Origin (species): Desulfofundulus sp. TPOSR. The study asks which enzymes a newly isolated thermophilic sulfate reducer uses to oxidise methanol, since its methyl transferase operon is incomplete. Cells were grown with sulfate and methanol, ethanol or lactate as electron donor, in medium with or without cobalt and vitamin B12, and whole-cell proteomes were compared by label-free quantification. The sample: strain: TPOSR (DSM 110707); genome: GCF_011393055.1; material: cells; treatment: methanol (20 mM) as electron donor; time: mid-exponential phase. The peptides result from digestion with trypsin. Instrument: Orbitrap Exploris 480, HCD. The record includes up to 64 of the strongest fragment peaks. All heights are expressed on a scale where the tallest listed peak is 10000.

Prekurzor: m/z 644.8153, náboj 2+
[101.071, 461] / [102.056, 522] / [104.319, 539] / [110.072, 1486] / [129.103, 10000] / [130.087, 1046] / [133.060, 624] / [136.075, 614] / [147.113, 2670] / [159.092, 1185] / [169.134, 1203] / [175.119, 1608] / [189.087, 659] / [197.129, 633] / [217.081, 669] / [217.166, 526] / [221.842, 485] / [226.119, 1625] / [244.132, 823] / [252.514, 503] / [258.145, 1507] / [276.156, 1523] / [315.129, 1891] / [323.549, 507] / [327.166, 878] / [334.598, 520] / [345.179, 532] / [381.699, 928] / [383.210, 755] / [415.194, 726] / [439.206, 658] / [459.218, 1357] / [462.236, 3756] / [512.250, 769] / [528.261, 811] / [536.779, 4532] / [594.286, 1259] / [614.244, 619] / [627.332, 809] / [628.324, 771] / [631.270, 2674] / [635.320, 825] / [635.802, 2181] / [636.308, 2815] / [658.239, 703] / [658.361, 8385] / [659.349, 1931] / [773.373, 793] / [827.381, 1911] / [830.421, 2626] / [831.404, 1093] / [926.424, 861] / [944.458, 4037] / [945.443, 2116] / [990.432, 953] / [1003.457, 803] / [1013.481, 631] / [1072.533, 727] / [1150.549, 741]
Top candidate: TDKNGDPVWEK (prob. 0.99)
Modifications: none; Formula: C56H85N15O20; Calculated monoisotopic mass: 1287.6095 Da; Bond coverage: 9 of 10; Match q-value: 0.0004; Source protein: PQQ-binding-like beta-propeller repeat protein (GFC01_06495, A0A6N7IQU8); Location: 342-352; Observed mass: 1287.616 Da; Residues whose order the peaks leave open: P7-V8
Peak identities: y1+ +K 147.113, y2+ +E 276.156, y3+ +W 462.236, y5+ +PV 658.361, y6+ +D 773.373, y7+ +G 830.421, y8+ +N 944.458, y9+ +K 1072.533, y9++ 536.779, y10++ +D 594.286, b2+ +TD 217.081, b3+ +K 345.179, b4+ +N 459.218, b6+ +GD 631.270, b8+ +PV 827.381, b9+ +W 1013.481, y1-H2O+ 129.103, y1-NH3+ 130.087, y2-H2O+ 258.145, y8-H2O+ 926.424, y9-NH3++ 528.261, b3-H2O+ 327.166, b6-NH3+ 614.244, a2+ 189.087, prec-H2O++ 635.802, prec-NH3++ 636.308, internal PV-CO 169.134, internal PV 197.129, internal DK 244.132, internal PVW 383.210, internal DKNG 415.194, internal PVWE 512.250, imm E 102.056, imm W 159.092